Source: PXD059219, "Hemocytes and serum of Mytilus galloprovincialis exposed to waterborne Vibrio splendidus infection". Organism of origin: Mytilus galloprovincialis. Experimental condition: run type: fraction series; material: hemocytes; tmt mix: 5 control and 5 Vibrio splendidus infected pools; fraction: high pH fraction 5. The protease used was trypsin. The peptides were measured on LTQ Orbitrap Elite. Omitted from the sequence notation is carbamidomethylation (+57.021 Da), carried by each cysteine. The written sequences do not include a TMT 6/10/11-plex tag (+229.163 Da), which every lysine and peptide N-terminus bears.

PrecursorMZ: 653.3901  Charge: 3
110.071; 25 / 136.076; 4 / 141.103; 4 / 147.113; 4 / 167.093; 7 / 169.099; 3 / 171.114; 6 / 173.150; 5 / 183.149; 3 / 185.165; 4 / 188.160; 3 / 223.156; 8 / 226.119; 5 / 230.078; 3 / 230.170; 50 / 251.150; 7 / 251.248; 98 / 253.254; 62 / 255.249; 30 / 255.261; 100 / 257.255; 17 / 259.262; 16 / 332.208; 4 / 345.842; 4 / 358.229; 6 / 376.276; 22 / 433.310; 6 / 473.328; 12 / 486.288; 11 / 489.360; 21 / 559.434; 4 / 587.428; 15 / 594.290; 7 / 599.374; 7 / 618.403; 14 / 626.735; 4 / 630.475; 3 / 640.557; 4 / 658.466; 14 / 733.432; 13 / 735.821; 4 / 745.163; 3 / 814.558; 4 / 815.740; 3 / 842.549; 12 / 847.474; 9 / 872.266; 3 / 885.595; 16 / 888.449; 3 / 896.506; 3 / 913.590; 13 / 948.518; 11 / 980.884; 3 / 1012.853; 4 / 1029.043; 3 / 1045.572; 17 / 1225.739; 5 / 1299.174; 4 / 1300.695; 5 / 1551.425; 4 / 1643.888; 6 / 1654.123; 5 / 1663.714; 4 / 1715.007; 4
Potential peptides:
- KAPSAPTNDELK (firm)
Modified residues: only the fixed ones; Chemical formula: C78[13C]12H151N18[15N]3O26; Error: +1.6 ppm; Intensity explained: 32%; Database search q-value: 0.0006; Precursor neutral mass: 1957.148 Da; Order not fixed by the main ion series: P3-S4
Peak identities: tag ion (230.170) | y1 (376.276) | y2 (489.360) | y7 (1045.572) | a5 (885.595) | b1 (587.428) | y3 (618.403) | b2 (658.466) | y4 (733.432) | b5 (913.590) | b4 (842.549) | y6 (948.518) | y5 (847.474) | y10 (1300.695) | b8 (1225.739) | a1 (559.434) | a4 (814.558) | a2 (630.475)